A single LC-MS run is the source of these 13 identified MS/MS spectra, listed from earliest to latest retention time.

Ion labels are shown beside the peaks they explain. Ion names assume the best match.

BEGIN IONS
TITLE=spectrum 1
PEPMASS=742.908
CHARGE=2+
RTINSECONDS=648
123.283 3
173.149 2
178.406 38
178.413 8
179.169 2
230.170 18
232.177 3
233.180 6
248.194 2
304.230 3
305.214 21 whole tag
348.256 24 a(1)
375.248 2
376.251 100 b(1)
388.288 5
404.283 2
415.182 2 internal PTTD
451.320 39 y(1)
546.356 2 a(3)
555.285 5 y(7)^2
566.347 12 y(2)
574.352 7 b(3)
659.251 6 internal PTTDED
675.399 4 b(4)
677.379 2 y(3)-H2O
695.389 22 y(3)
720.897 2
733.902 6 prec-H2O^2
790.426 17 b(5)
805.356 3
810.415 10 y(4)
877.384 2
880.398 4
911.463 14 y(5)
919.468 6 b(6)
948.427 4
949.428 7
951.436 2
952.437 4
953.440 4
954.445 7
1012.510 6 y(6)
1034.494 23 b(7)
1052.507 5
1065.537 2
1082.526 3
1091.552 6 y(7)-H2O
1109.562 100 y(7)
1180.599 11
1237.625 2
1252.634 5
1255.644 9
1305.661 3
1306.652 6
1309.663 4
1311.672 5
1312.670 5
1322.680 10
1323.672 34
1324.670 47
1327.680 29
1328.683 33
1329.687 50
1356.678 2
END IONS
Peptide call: [TMTpro]-APTTDEDK[TMTpro], near certain, 99%

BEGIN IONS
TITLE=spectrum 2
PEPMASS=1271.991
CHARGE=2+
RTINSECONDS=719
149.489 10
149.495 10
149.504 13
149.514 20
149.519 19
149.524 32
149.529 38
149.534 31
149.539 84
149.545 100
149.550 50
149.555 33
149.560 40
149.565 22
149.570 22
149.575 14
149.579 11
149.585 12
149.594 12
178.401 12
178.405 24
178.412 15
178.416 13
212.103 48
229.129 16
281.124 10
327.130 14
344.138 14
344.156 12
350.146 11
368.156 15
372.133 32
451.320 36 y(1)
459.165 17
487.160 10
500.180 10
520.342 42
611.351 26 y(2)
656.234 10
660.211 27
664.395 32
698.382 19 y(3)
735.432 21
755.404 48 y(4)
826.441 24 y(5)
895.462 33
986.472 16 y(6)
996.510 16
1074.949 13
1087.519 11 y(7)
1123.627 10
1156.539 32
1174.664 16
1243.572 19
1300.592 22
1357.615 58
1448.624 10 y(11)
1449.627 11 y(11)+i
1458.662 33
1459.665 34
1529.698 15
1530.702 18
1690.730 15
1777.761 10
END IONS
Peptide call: [Acetyl]-M[Oxidation]DPNC[Carbamidomethyl]SC[Carbamidomethyl]ATGGSC[Carbamidomethyl]TC[Carbamidomethyl]AGSC[Carbamidomethyl]K[TMTpro], very likely, 90%

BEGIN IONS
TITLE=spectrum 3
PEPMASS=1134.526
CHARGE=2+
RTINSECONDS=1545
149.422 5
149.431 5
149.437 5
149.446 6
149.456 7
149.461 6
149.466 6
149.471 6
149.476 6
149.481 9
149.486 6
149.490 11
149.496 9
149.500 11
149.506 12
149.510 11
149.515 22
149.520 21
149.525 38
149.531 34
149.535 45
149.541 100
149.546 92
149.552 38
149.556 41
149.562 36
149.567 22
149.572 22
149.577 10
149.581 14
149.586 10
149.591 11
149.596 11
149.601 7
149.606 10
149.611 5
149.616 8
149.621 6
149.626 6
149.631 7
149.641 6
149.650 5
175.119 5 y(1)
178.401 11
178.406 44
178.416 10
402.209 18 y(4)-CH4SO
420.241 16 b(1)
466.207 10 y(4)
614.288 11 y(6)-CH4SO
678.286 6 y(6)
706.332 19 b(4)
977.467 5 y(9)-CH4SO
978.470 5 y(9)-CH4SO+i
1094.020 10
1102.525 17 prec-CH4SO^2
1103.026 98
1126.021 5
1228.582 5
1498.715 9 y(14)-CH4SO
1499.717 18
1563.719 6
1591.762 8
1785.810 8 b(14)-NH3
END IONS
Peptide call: [TMTpro]-DNGDGTYTVSYLPDM[Oxidation]SGR, very likely, 90%

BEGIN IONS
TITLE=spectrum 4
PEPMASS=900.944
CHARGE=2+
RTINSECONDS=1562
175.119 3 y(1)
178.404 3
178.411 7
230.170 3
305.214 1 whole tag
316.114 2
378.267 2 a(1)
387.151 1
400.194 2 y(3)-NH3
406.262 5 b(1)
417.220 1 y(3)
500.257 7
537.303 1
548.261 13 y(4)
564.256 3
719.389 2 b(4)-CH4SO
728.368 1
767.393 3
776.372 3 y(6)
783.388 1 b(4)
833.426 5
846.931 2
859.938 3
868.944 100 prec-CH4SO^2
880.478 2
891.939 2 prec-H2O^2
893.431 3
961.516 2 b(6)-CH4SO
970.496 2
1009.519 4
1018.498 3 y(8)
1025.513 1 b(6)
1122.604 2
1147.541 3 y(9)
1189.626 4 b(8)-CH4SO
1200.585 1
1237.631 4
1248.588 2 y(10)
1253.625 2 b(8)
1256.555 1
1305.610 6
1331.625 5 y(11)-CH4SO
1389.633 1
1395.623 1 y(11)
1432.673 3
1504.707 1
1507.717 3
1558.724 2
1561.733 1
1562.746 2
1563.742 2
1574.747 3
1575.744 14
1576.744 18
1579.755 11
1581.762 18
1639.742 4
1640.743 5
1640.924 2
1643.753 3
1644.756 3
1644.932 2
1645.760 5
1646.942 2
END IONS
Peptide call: [TMTpro]-TM[Oxidation]TELEIDMNQR, very likely, 85%

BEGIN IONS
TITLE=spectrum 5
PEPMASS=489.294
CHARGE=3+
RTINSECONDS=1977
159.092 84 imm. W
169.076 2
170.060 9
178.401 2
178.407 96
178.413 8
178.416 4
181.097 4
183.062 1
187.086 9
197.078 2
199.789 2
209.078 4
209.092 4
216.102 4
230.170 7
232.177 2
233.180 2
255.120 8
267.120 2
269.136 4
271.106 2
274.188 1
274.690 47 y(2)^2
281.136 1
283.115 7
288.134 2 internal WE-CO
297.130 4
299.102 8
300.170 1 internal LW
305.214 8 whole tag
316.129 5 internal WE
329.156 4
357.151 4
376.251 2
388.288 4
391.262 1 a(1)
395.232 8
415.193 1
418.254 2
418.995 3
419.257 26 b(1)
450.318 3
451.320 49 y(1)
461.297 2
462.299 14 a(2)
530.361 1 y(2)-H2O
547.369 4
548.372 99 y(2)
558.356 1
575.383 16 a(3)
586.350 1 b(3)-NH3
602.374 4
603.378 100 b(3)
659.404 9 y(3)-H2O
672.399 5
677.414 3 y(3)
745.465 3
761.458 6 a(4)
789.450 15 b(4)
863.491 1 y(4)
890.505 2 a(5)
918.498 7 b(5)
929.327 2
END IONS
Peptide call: [TMTpro]-NALWEPK[TMTpro], near certain, 98%

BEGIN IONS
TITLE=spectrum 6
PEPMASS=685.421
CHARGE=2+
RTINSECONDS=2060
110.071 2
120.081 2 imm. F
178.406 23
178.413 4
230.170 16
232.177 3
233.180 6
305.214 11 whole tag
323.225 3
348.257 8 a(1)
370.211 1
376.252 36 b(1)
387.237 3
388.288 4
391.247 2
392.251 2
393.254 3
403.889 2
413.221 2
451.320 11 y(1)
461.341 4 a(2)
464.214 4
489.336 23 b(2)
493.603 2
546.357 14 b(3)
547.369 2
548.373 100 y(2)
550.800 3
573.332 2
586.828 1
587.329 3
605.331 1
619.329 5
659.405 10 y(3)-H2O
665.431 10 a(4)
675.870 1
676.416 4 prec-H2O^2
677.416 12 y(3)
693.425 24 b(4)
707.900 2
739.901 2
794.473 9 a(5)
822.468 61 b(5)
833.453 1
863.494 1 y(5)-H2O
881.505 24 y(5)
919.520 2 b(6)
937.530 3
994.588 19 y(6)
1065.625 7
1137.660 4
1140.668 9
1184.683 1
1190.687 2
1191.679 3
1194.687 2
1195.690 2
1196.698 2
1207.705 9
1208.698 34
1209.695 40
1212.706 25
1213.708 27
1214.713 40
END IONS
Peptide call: [TMTpro]-ALGFEPK[TMTpro], near certain, 99%

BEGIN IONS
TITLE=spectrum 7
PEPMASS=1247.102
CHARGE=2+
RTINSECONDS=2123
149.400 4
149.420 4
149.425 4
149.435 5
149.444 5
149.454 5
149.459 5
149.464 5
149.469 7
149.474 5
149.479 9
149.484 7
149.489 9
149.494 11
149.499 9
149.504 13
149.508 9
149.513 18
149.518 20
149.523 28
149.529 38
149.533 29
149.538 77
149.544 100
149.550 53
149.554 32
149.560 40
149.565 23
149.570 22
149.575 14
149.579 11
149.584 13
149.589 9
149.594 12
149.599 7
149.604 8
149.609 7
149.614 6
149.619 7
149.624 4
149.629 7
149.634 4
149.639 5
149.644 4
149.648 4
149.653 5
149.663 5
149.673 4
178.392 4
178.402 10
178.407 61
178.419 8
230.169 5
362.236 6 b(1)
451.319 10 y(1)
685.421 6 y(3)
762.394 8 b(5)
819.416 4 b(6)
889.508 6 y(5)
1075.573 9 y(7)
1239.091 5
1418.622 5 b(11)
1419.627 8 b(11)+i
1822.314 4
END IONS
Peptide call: [TMTpro]-GPSSEGPEEEDGEGFSFK[TMTpro], very likely, 90%

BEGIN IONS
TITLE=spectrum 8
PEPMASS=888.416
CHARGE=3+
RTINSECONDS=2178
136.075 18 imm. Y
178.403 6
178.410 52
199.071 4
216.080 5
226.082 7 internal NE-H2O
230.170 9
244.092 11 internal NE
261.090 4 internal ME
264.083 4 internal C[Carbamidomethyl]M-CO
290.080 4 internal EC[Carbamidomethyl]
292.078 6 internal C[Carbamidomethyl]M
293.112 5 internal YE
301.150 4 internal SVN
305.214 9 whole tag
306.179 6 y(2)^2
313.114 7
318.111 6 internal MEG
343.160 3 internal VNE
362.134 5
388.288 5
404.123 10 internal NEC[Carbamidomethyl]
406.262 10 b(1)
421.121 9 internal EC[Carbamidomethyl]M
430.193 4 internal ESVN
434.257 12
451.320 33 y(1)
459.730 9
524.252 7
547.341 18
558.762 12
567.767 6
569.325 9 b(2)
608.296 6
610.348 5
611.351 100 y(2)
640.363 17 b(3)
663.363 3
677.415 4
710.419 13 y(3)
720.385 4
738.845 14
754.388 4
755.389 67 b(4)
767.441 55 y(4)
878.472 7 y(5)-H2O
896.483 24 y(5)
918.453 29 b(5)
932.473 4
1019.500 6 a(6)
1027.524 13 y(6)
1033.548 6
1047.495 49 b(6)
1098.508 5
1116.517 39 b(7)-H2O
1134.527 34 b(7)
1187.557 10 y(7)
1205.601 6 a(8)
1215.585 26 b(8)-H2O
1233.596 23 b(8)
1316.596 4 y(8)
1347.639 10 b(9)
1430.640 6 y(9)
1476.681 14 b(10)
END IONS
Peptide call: [TMTpro]-TYADYESVNEC[Carbamidomethyl]MEGVC[Carbamidomethyl]K[TMTpro], near certain, 99%

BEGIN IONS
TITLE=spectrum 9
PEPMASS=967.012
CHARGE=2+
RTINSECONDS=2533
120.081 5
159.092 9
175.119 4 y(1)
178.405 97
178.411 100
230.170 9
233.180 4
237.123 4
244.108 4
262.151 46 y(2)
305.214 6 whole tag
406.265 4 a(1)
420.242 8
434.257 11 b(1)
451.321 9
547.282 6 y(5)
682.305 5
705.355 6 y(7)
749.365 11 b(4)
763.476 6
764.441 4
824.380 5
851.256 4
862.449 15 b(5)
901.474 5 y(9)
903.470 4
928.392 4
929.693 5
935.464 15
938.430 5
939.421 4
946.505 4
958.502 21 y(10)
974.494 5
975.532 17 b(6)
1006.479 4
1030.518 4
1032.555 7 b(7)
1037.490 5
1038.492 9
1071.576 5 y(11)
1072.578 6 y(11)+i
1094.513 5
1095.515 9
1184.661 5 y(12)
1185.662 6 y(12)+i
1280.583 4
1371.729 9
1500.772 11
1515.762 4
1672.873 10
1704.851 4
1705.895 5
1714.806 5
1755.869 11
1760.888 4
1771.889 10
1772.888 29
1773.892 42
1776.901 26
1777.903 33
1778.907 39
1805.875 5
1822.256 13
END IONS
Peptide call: [TMTpro]-EEGELIGPVGTGLDSR, near certain, 99%

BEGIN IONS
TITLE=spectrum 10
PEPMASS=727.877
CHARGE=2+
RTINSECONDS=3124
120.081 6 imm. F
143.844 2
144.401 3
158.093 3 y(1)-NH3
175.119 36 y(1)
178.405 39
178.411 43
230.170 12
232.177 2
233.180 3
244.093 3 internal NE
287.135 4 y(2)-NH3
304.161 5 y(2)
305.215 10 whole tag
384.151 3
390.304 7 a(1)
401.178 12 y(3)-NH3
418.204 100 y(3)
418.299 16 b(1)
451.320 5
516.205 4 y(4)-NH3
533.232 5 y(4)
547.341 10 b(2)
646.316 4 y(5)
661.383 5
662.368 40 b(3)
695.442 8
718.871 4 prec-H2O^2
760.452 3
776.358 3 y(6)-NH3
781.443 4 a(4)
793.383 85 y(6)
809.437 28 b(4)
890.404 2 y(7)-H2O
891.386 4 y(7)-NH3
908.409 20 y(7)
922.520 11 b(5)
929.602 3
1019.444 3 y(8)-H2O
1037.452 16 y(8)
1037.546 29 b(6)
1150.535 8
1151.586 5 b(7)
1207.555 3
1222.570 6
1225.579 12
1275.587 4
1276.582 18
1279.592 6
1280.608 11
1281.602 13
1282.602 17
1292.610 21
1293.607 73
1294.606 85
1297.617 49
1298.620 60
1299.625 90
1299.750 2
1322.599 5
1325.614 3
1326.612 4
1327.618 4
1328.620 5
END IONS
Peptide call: [TMTpro]-LEDFLDNER, near certain, 99%

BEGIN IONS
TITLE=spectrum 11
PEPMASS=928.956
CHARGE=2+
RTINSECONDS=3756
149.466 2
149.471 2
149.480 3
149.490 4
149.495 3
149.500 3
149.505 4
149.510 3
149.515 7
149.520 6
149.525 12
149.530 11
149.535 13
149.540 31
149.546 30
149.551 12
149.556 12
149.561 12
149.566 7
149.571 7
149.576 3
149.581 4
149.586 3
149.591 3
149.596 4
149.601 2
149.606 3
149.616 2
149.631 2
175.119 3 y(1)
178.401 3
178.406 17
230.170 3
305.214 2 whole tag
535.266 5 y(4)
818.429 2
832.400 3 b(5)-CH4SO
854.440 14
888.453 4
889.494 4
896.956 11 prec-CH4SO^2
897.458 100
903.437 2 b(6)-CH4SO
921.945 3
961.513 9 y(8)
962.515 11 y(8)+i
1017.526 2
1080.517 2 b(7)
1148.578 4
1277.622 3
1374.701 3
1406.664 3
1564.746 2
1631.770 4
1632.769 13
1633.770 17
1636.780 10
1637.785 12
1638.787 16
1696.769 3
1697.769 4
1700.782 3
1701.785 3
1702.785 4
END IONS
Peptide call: [TMTpro]-M[Oxidation]EEADALIESLC[Carbamidomethyl]R, very likely, 90%

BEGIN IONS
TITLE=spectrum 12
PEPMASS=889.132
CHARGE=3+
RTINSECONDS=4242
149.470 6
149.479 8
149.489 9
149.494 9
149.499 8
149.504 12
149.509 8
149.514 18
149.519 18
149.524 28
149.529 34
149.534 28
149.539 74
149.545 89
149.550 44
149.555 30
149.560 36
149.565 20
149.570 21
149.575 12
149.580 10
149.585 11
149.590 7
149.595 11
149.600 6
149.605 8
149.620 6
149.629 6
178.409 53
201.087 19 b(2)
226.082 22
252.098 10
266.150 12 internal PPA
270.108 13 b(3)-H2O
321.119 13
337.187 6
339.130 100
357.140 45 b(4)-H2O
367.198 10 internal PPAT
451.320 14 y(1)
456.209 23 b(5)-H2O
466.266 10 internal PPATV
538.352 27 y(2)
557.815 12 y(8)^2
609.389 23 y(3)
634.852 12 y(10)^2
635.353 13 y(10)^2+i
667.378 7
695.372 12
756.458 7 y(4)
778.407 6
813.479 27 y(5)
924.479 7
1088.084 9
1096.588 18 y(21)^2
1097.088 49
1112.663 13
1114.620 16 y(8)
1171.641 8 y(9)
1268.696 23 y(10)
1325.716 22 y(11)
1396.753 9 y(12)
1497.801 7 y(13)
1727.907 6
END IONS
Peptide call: [Acetyl]-ASSSVPPATVSAATAGPGPGFGFASK[TMTpro], near certain, 99%

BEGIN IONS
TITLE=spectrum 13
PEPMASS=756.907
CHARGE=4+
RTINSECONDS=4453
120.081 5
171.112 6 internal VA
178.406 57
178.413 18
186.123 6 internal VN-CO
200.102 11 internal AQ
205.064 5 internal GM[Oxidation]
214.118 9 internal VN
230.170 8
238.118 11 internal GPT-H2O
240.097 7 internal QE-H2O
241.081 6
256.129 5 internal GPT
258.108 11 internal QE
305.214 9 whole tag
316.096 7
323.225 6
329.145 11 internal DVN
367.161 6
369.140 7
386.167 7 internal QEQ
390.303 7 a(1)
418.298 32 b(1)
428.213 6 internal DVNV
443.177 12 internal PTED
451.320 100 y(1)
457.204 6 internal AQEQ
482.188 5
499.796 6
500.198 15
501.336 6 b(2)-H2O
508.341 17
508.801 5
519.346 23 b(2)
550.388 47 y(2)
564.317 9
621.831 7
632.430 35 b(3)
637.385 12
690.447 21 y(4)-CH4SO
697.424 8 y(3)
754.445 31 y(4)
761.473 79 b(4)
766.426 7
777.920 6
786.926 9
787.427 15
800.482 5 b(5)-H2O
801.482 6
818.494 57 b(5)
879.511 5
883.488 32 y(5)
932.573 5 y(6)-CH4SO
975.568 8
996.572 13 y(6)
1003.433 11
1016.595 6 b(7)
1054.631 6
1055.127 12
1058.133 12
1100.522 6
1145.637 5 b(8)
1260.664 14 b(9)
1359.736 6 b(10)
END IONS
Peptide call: [TMTpro]-ITLEGPTEDVNVAQEQIEGM[Oxidation]VK[TMTpro], near certain, 99%

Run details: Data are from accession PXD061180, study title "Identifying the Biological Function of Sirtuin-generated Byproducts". The biological source of the sample is Homo sapiens. Sample conditions: strain: HCT116; material: cell lysate; extract: soluble fraction after 48-58 °C heat gradient; multiplexed treatments: water control, O-acetyl-ADP-ribose, ADP-ribose, nicotinamide, NAD, AMP (1 mM each). Peptides were produced with trypsin as the protease. MS instrument: Orbitrap Fusion Lumos | fragmentation: HCD.